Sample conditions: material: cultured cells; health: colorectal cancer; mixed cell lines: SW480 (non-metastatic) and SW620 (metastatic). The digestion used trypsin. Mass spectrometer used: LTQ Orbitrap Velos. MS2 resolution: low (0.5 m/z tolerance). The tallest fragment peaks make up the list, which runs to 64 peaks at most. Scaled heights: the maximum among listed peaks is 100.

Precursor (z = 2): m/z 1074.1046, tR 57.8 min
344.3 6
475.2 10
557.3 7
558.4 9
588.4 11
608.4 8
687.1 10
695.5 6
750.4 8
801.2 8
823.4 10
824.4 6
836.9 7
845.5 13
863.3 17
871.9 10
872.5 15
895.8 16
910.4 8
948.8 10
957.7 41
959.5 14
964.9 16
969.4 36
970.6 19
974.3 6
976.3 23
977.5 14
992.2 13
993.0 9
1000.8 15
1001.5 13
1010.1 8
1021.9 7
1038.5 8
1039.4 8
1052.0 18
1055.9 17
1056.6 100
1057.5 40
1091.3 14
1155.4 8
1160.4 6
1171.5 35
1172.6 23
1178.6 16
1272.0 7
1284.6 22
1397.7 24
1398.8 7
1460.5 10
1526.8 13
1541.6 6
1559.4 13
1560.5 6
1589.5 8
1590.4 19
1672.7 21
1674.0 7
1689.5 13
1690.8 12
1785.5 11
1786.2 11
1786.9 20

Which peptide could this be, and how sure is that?
TKEVYELLDSPGKVLLQSK - very high

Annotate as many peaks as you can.
y4	475.2
y5	588.4
y6	687.1
b6	750.4
y15++ or b7-H2O	845.5
b7	863.3
y8	872.5
b17++	957.7
b8-NH3 or y17++	959.5
y9	969.4
y9 iso1	970.6
b8	976.3
b8 iso1	977.5
y10-H2O	1038.5
y10	1056.6
y10 iso1	1057.5
b9	1091.3
b10-H2O	1160.4
y11	1171.5
y11 iso1	1172.6
b10	1178.6
y12	1284.6
y13	1397.7
y13 iso1	1398.8
b13	1460.5
y14	1526.8
b14-H2O	1541.6
b15	1672.7

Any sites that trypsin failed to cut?
2; cleavage was missed after K2 and K13.

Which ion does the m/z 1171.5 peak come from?
m/z 1171.5 corresponds to y11, i.e. the last 11 residues (DSPGKVLLQSK), charge 1+.

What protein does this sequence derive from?
Bifunctional phosphoribosylaminoimidazole carboxylase/phosphoribosylaminoimidazole succinocarboxamide synthetase (PAICS, P22234), residues 18 to 36.

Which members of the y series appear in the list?
y4, y5, y6, y8, y9, y10, y11, y12, y13 and y14.